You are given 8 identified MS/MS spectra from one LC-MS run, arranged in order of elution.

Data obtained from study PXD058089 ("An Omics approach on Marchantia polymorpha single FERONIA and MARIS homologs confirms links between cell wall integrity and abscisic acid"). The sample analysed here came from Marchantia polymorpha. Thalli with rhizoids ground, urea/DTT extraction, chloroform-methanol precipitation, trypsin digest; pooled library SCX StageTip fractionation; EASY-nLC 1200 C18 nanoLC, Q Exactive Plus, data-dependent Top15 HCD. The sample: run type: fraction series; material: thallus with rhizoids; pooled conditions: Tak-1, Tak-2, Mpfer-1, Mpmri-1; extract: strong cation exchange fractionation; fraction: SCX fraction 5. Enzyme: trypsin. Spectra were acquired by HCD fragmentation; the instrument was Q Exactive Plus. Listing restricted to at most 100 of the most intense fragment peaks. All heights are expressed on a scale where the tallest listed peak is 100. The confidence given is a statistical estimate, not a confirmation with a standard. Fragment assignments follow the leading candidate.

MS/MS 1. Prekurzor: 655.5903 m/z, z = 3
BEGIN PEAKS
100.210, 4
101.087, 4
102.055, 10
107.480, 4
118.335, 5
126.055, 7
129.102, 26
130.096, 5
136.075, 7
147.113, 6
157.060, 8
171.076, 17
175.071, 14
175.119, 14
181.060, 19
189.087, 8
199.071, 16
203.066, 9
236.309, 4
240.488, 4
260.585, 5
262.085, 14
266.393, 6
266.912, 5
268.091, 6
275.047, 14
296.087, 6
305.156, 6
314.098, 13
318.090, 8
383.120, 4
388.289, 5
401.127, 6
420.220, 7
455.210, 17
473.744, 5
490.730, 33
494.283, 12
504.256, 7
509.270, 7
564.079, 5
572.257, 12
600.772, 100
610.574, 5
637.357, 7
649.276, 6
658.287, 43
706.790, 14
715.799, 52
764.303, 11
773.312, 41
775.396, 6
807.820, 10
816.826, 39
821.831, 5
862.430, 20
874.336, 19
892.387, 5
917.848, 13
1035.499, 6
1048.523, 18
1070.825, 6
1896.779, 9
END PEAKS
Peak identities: a1 (102.06); immonium Y (136.08); internal-SD-CO (175.07); y1 (175.12); a2 (189.09); b2-H2O (199.07); internal-SD (203.07); y4 2+ (305.16); b3-H2O (314.10); internal-DSD (318.09); b4-H2O (401.13); y7 2+ (455.21); y8 2+ (490.73); y3 (494.28); y9 2+ (572.26); y10 2+ (600.77); y11-H2O 2+ (649.28); y11 2+ (658.29); y12-H2O 2+ (706.79); y12 2+ (715.80); y13-H2O 2+ (764.30); y13 2+ (773.31); y14-H2O 2+ (807.82); y14 2+ (816.83); y15 2+ (874.34); y7-NH3 (892.39); y16 2+ (917.85)
Best candidate: ESDSDDDGYAGQDDRYR selected as M+1
P(correct): 99%
Mods: none
Intensity explained: 65%
Bond coverage: 13 of 16
Protein: Uncharacterized protein (AXG93_203s1140, A0A176VIS7)
Residues: 168-184

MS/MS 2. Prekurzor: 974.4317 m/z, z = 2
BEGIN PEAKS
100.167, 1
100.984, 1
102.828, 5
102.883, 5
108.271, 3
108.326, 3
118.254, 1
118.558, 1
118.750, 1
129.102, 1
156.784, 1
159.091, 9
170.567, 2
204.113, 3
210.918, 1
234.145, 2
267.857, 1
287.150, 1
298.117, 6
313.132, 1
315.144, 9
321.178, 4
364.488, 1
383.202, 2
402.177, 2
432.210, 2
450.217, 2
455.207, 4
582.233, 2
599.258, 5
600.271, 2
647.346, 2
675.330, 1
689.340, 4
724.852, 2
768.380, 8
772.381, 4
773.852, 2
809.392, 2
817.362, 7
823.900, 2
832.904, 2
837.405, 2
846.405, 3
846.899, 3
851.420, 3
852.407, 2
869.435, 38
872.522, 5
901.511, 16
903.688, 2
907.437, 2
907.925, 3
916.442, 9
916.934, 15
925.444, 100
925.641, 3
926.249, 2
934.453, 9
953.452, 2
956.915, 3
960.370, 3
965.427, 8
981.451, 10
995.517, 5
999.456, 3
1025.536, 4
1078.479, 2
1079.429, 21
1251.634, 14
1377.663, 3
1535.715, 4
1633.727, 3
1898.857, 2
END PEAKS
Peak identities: y1-H2O (129.10); immonium W (159.09); y2 (234.15); a2 (287.15); b2-NH3 (298.12); b2 (315.14); y3 (321.18); internal-PER (383.20); b3 (402.18); y4-H2O (432.21); y4 (450.22); b4-H2O (455.21); b6-H3PO4 (599.26); y6 (675.33); y13-H3PO4 2+ (689.34); y14-H3PO4 2+ (724.85); y15-H3PO4 2+ (768.38); y7 (772.38); y14 2+ (773.85); y15 2+ (817.36); y8-H2O (851.42); y8-NH3 (852.41); y8 (869.44); p-H3PO4 2+ (925.44); p-H2O 2+ (965.43); b9-H3PO4 (981.45); y9 (1025.54); b9 (1079.43); y11 (1251.63); y13-H3PO4 (1377.66); y15 (1633.73)
Best candidate: WQSAGS[+79.9663]PERPPPQESSK
P(correct): 98%
Mods: phosphorylation on S6
Intensity explained: 67%
Bond coverage: 10 of 16

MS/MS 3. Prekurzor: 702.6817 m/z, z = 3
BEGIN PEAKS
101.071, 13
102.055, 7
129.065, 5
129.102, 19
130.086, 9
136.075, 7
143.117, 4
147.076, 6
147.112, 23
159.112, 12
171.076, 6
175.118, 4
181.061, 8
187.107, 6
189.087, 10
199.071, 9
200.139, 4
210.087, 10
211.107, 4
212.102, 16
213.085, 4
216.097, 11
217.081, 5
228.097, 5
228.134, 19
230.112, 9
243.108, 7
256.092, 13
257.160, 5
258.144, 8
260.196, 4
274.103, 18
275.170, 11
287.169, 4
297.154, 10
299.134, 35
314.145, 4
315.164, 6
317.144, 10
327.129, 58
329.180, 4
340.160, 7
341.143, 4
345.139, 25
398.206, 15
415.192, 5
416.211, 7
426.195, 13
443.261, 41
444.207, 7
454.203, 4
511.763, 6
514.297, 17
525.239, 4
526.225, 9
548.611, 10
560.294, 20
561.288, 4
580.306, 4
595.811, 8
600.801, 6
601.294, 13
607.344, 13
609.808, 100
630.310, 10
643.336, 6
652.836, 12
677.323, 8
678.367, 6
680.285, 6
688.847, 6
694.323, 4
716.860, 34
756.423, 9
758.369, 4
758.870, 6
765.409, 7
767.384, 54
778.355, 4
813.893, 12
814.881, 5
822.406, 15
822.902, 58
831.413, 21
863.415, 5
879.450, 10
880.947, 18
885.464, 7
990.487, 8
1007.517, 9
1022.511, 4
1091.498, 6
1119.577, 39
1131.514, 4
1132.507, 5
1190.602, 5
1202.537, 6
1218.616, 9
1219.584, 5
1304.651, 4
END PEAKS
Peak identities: immonium Q (101.07); a1 (102.06); internal-GA (129.07); y1-H2O (129.10); y1-NH3 (130.09); y1 (147.11); a2 (189.09); b2-H2O (199.07); internal-VQ-CO (200.14); internal-QT-H2O (212.10); internal-SGA (216.10); b2 (217.08); internal-VQ (228.13); internal-QT (230.11); internal-GAN (243.11); b3-H2O (256.09); y2-H2O (257.16); y2-NH3 (258.14); b3 (274.10); y2 (275.17); internal-PAQ (297.15); internal-GANA (314.15); internal-SGAV (315.16); a4 (317.14); b4-H2O (327.13); y3-NH3 (329.18); b4 (345.14); a5 (416.21); b5-H2O (426.20); y4 (443.26); b5 (444.21); y9 2+ (511.76); y5 (514.30); y10 2+ (560.29); y11 2+ (595.81); y6 (643.34); y12 2+ (652.84); internal-PHELEA (677.32); y14 2+ (716.86); y7 (756.42); y15-NH3 2+ (758.87); y15 2+ (767.38); y16-H2O 2+ (822.41); y16-NH3 2+ (822.90); y16 2+ (831.41); y17 2+ (880.95); y8 (885.46); y10 (1119.58); y11 (1190.60); y12 (1304.65)
Best candidate: ESGAVQTGANAPHELEAPAQK selected as M+1
P(correct): 99%
Mods: none
Intensity explained: 62%
Bond coverage: 17 of 20
Protein: methylated diphthine methylhydrolase (Mp_5g06200, A0AAF6BFH8)
Residues: 323-343

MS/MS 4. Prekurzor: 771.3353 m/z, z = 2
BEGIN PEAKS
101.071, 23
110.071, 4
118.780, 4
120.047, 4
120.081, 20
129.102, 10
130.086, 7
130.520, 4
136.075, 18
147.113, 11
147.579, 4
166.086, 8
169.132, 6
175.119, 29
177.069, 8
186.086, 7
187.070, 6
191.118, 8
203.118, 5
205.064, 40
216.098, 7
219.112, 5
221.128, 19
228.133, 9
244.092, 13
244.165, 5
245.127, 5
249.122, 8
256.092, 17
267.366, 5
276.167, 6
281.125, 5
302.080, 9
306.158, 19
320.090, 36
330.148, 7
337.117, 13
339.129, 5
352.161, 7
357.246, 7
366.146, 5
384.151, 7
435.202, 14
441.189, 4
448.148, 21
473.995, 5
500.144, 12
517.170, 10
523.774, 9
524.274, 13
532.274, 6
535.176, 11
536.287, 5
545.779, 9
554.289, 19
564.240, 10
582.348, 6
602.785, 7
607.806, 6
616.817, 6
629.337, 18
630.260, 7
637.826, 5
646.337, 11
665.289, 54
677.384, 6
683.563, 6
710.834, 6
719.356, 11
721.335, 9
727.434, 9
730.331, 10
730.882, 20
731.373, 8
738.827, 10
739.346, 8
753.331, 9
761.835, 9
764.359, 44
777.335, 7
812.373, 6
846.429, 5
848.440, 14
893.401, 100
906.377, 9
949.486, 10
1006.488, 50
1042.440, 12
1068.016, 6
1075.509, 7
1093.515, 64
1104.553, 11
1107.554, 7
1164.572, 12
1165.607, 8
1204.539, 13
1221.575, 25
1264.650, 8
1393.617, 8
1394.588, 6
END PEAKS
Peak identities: immonium Q (101.07); a1 (120.05); y1 (175.12); a2 (177.07); b2 (205.06); internal-QS (216.10); internal-DQ (244.09); b3-CH4SO (256.09); b3-H2O (302.08); y2 (306.16); b3 (320.09); b4-CH4SO (384.15); y3 (435.20); b4 (448.15); b5-H2O (517.17); b5 (535.18); y4 (564.24); y10-NH3 2+ (602.79); b6-H2O (630.26); y5 (665.29); p-H2O 2+ (761.84); y6 (764.36); b8-CH4SO (812.37); y7 (893.40); y8 (1006.49); y9-H2O (1075.51); y9 (1093.52); y10-NH3 (1204.54); y10 (1221.58); y12 (1393.62)
Best candidate: M[+15.9949]GDQSIEVTEEMR selected as M+1
P(correct): 99%
Mods: oxidation on M1
Intensity explained: 53%
Bond coverage: 12 of 12

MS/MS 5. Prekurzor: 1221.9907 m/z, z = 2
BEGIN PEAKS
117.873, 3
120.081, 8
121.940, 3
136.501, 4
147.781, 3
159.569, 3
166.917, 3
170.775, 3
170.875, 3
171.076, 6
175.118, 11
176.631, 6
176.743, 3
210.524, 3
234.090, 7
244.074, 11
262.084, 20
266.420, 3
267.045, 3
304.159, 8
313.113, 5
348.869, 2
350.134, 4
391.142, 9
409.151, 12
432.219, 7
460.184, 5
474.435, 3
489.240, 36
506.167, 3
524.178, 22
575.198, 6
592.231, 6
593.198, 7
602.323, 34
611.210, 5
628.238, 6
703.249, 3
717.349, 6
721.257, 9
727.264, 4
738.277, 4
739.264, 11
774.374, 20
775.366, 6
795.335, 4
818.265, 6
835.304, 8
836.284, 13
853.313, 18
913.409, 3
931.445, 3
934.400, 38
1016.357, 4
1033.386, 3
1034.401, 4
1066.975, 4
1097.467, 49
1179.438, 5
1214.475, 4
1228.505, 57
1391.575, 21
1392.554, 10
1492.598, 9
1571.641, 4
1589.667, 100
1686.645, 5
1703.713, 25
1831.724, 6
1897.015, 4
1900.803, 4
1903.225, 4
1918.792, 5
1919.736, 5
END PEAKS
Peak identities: immonium F (120.08); y1 (175.12); a2 (234.09); b2-H2O (244.07); b2 (262.08); y2 (304.16); internal-FDS (350.13); b3-H2O (391.14); b3 (409.15); y3 (432.22); y4 (489.24); b4-H2O (506.17); b4 (524.18); b5-H2O (593.20); y5 (602.32); b5 (611.21); y6 (717.35); b6-H2O (721.26); b6 (739.26); y7 (774.37); y13 2+ (795.34); b7-H2O (835.30); b7-NH3 (836.28); b7 (853.31); y8 (934.40); b9-H2O (1033.39); y9 (1097.47); b10 (1214.48); y10 (1228.51); y11 (1391.58); y12 (1492.60); y13-H2O (1571.64); y13 (1589.67); y14 (1703.71); y16-H2O (1900.80); y16 (1918.79)
Best candidate: C[+57.0215]TFDSQNPTYMYC[+57.0215]GDIGQER selected as M+1
P(correct): 99%
Mods: carbamidomethylation on C1 and carbamidomethylation on C13
Intensity explained: 79%
Bond coverage: 18 of 19

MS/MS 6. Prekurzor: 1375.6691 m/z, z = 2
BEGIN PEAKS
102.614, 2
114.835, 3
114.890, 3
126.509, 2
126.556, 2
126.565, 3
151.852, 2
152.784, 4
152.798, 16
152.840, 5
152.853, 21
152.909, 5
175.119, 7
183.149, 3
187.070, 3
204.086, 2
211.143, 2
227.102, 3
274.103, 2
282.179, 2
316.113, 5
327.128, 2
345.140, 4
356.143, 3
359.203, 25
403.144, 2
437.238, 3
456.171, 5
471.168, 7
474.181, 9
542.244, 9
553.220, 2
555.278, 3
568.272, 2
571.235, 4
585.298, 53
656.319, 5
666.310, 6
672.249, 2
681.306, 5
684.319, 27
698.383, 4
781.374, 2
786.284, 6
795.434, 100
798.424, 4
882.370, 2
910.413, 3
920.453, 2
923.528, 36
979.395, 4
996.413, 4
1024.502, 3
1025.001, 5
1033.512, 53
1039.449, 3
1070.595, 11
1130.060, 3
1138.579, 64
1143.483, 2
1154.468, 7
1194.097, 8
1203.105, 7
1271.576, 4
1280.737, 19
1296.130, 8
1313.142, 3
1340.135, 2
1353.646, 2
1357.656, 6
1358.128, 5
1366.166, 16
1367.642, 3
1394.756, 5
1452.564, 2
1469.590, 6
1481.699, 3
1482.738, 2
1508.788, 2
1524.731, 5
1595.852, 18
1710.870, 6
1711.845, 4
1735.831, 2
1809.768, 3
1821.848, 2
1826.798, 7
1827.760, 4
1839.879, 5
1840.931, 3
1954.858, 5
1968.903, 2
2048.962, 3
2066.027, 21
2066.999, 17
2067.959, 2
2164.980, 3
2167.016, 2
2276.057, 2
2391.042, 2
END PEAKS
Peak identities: y1 (175.12); internal-PL-CO (183.15); internal-GE (187.07); internal-PL (211.14); internal-EP (227.10); internal-SGE (274.10); internal-GEE (316.11); b4-H2O (327.13); b4 (345.14); internal-EEP (356.14); y3 (359.20); internal-SGEE (403.14); internal-EPLP (437.24); b5-H2O (456.17); internal-PEED (471.17); b5 (474.18); b6-H2O (553.22); y5-NH3 (568.27); b6 (571.24); y5 (585.30); a7 (656.32); b7-H2O (666.31); internal-PEEDSN (672.25); internal-PLPEED (681.31); b7 (684.32); y6 (698.38); b8 (781.37); y7 (795.43); y14 2+ (798.42); b9 (910.41); y16 2+ (920.45); y8 (923.53); y18-H2O 2+ (1024.50); y18-NH3 2+ (1025.00); y18 2+ (1033.51); b10 (1039.45); y9 (1070.60); y20-NH3 2+ (1130.06); y20 2+ (1138.58); y21-H2O 2+ (1194.10); y21 2+ (1203.11); y11 (1280.74); y23 2+ (1296.13); p-H2O 2+ (1366.17); b14-NH3 (1452.56); b14 (1469.59); y14 (1595.85); y15 (1710.87); b17-NH3 (1809.77); b17 (1826.80); y18 (2066.03)
Best candidate: ASGEEPLPEEDSNNPLFKPIPEPSR selected as M+1
P(correct): 99%
Mods: none
Intensity explained: 74%
Bond coverage: 17 of 24

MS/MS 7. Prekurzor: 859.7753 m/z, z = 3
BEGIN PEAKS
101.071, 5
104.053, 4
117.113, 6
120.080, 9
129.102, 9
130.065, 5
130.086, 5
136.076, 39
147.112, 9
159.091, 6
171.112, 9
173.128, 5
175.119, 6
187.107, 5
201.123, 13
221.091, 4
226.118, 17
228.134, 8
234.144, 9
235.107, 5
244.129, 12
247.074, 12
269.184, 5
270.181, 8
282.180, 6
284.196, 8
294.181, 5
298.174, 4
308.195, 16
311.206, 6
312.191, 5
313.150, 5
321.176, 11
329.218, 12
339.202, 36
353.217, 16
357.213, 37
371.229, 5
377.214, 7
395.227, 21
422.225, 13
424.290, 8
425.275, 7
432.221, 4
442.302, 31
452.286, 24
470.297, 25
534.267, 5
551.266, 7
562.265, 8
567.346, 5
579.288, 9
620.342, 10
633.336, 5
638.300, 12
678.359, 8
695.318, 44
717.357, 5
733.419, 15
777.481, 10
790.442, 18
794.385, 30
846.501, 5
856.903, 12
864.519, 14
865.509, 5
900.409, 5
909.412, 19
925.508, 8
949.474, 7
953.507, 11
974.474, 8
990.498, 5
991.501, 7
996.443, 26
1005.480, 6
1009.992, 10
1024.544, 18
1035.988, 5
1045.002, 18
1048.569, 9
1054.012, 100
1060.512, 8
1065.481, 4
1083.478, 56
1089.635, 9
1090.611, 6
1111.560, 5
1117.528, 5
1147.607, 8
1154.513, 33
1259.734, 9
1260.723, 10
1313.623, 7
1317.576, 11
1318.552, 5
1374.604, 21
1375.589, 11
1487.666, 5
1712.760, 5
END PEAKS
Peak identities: immonium Q (101.07); y1-H2O (129.10); y1-NH3 (130.09); immonium Y (136.08); y1 (147.11); internal-GL (171.11); a2 (173.13); internal-SV (187.11); b2 (201.12); internal-GY (221.09); internal-PQ (226.12); y2 (234.14); internal-YA (235.11); internal-SVG (244.13); internal-VGL (270.18); b3-H2O (282.18); internal-PLS (298.17); internal-LPP (308.20); internal-SPQ (313.15); y3 (321.18); a4 (329.22); b4-H2O (339.20); b4 (357.21); internal-PPLS (395.23); y4 (422.23); a5 (442.30); b5-H2O (452.29); b5 (470.30); y5 (551.27); b6 (567.35); internal-PPLSPQ (620.34); y6 (638.30); y7 (695.32); b8 (777.48); y8 (794.39); b9-H2O (846.50); y17 2+ (856.90); b9 (864.52); y18 2+ (900.41); y9 (909.41); y10 (996.44); y20 2+ (1005.48); y21-H2O 2+ (1045.00); y21 2+ (1054.01); y11 (1083.48); b11 (1089.64); y12 (1154.51); b13 (1259.73); y13 (1317.58); y14 (1374.60); y15 (1487.67)
Best candidate: LSVGLPPLSPQLGYASSDVGSETSSK selected as M+1
P(correct): 99%
Mods: none
Intensity explained: 70%
Bond coverage: 21 of 25

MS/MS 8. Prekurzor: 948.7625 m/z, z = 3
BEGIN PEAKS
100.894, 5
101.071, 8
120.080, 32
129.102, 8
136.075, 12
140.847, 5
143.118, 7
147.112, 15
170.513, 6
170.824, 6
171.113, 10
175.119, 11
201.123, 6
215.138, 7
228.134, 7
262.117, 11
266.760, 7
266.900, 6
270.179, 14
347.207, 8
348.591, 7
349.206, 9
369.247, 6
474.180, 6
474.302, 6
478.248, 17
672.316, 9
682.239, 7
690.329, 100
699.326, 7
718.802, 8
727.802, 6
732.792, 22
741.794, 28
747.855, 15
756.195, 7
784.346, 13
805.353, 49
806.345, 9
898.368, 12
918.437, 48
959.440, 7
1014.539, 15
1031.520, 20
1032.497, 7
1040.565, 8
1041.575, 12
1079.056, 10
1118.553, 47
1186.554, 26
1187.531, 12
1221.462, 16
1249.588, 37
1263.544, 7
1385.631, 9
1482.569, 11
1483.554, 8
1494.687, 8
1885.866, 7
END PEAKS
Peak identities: immonium F (120.08); y1-H2O (129.10); internal-GI-CO (143.12); y1 (147.11); internal-GI (171.11); internal-SL (201.12); internal-GGI (228.13); internal-FGG (262.12); y3 (349.21); y4 (478.25); y6-H2O (672.32); y6 (690.33); b16-H2O 2+ (732.79); b16 2+ (741.79); y7 (805.35); b19-H2O 2+ (898.37); y8 (918.44); y9 (1031.52); y10 (1118.55); y11 (1249.59)
Best candidate: N[+0.9840]GDSSAGSKDDSVFGGIMSLLDPDETTK
P(correct): 90%
Mods: deamidation on N1
Intensity explained: 58%
Bond coverage: 10 of 27
Protein: Uncharacterized protein (AXG93_2402s1210, A0A176VUU0)
Residues: 160-187